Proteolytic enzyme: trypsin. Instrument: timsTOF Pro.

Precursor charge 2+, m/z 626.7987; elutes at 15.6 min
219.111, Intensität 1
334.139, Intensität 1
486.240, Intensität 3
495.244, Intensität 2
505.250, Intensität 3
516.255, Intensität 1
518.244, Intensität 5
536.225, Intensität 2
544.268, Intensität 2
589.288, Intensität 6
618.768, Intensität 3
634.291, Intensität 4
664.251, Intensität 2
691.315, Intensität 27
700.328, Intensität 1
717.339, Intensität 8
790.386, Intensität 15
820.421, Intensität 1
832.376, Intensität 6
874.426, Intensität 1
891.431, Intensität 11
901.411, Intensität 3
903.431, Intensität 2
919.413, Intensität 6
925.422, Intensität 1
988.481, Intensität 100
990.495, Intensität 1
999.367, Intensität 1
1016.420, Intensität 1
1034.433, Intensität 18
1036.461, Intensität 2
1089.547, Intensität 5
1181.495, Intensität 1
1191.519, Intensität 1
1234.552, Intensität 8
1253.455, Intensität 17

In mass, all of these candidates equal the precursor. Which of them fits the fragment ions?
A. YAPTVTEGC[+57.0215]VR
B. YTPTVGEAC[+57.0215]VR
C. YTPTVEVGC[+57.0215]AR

B, peptide YTPTVGEAC[+57.0215]VR.

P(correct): 99%
Interpreted peaks: 505.250 -> y4 | 634.291 -> y5 | 691.315 -> y6 | 790.386 -> y7 | 891.431 -> y8 | 988.481 -> y9 | 1089.547 -> y10 | 486.240 -> y9-NH3^2+ | 544.268 -> b5-H2O